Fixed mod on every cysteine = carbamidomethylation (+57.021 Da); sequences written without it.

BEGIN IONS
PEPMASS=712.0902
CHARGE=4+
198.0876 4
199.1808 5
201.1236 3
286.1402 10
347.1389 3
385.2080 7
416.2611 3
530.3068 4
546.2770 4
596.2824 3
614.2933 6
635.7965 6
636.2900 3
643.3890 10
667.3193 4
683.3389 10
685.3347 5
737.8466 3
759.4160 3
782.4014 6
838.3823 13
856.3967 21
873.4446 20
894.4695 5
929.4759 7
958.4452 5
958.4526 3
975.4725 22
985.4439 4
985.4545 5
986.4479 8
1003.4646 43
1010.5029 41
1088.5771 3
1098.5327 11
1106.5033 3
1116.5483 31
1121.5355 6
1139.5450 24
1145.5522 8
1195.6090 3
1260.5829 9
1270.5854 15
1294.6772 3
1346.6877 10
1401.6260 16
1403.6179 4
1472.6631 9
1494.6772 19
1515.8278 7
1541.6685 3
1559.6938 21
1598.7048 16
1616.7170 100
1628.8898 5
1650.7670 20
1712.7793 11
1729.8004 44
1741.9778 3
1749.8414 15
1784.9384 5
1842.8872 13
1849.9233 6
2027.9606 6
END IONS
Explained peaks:
* 201.1236 = LS internal
* 347.1389 = GSAM internal
* 416.2611 = y4
* 530.3068 = y5
* 596.2824 = b5-18
* 614.2933 = b5
* 635.7965 = y11^2
* 643.3890 = y6
* 667.3193 = b6-18
* 685.3347 = b6
* 838.3823 = b8-18
* 856.3967 = b8
* 873.4446 = y8
* 975.4725 = a9
* 985.4545 = b9-18
* 1003.4646 = b9
* 1010.5029 = y9
* 1098.5327 = b10-18
* 1116.5483 = b10
* 1121.5355 = y10-18
* 1139.5450 = y10
* 1270.5854 = y11
* 1401.6260 = y12
* 1472.6631 = y13
* 1559.6938 = y14
* 1598.7048 = y15-18
* 1616.7170 = y15
* 1712.7793 = y16-17
* 1729.8004 = y16
* 1842.8872 = y17
Proposed peptides:
1) ELSHFANGFLIGSAMMEHDDLNAAVR, probability 0.99
Elemental formula: C123H189N35O39S2; Monoisotopic mass: 2844.3323 Da; Precursor error: -0.2 ppm; Explained intensity: 71%; Stretches of unproven order: E1-F5, N7-G8, A23-R26

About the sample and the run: Organism of origin: Enterobacter cloacae. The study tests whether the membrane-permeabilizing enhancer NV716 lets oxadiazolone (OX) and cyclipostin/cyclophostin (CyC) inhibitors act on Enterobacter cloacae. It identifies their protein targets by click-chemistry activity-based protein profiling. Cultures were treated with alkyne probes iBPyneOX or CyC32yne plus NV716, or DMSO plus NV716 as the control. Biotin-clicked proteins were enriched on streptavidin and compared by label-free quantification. Recorded for this sample: strain: ATCC 23355; material: cell lysate; extract: streptavidin enrichment of click-labelled proteins. Peptides were generated by digestion with trypsin. Which instrument? Q Exactive Plus. Processing: isotope clusters collapsed and converted to charge 1; other peaks left as measured.